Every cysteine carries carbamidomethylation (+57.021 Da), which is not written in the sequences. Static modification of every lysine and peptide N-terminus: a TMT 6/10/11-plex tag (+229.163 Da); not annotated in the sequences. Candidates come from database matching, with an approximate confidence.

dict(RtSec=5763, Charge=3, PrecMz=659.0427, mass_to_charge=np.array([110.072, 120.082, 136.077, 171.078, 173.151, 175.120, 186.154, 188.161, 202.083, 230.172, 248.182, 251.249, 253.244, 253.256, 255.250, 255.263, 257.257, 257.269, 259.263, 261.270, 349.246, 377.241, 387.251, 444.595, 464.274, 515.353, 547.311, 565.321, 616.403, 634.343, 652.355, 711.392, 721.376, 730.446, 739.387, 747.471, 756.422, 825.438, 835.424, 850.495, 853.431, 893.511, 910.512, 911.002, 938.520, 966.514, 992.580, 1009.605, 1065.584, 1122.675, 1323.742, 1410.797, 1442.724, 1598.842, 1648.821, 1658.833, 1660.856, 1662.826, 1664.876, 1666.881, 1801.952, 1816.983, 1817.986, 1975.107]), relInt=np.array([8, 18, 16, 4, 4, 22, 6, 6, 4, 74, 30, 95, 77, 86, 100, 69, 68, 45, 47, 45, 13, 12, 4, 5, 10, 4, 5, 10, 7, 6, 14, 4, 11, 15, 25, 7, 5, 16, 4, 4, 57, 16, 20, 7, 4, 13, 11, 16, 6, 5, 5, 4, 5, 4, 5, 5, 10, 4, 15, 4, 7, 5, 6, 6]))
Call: FSTSSNIVYNTKR (confident)
Mods: only the fixed ones; Formula: C82[13C]8H145N21[15N]2O26; Explained intensity: 35%; Bonds covered: 10 of 12; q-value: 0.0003; From protein: VWFD domain-containing protein (MGAL_10B092382A, A0A8B6HNF8); Protein positions: 817-829; Residues whose order the peaks leave open: N10-K12
Labelled peaks: [(120.082, "immonium F"), (136.077, "immonium Y"), (175.120, "y1"), (230.172, "tag ion"), (349.246, "a1"), (377.241, "b1"), (464.274, "b2"), (515.353, "y2-NH3"), (547.311, "b3-H2O"), (565.321, "b3"), (616.403, "y3-NH3"), (634.343, "b4-H2O"), (652.355, "b4"), (711.392, "a5"), (721.376, "b5-H2O"), (730.446, "y4-NH3"), (739.387, "b5"), (747.471, "y4"), (756.422, "y11++"), (825.438, "a6"), (835.424, "b6-H2O"), (853.431, "b6"), (893.511, "y5-NH3"), (938.520, "a7"), (966.514, "b7"), (992.580, "y6-NH3"), (1009.605, "y6"), (1065.584, "b8"), (1410.797, "y10"), (1975.107, "p")]

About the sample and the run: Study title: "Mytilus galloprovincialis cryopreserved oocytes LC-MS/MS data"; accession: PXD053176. This one is from Mytilus galloprovincialis. Conditions of this sample: material: oocytes; multiplexed conditions: seawater control, DMSO 1.5 M, ethylene glycol 1.5 M, each cryoprotectant with flash freezing or monitored slow freezing; fraction: 8. The protein sample was treated with trypsin for digestion. What were the spectra measured on? LTQ Orbitrap Elite.